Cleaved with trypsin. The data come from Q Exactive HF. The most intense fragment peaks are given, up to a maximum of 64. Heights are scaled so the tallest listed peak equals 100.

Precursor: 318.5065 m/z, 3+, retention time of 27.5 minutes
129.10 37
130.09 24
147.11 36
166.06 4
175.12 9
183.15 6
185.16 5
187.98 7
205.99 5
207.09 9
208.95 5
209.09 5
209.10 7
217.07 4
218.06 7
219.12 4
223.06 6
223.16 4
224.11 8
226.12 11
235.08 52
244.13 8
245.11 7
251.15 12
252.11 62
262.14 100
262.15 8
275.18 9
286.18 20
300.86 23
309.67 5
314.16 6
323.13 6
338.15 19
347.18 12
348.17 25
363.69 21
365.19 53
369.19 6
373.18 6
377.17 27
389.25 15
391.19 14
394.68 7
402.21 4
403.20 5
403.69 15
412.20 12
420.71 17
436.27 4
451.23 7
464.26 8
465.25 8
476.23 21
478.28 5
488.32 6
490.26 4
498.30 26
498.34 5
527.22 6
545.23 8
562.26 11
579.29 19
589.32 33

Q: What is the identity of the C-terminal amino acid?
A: Lysine (K)

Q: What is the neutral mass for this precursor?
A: First m/z − 1.00728, then × 3: 952.498 Da.

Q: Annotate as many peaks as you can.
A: 262.14 -> y2, 252.11 -> int(NH), 365.19 -> b3, 129.10 -> y1-H2O, 147.11 -> y1, 589.32 -> y5, 377.17 -> y3, 348.17 -> b3-NH3, 130.09 -> y1-NH3, 363.69 -> y6 2+, 476.23 -> y4, 420.71 -> y7 2+, 347.18 -> b3-H2O, 251.15 -> int(HL), 412.20 -> y7-NH3 2+, 465.25 -> int(HLVD), 244.13 -> y2-H2O, 224.11 -> int(NH-CO), 464.26 -> int(NHLV), 245.11 -> y2-NH3, 478.28 -> b4, 223.16 -> int(HL-CO)

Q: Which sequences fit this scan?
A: LNHLVDDK, 99%

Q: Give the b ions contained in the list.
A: b3 and b4.

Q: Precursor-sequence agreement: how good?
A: Error in ppm: -0.1 (calculated m/z 318.5065).

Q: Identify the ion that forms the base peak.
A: The identity of the m/z 262.14 peak is y2: the last 2 residues (DK), charge 1+.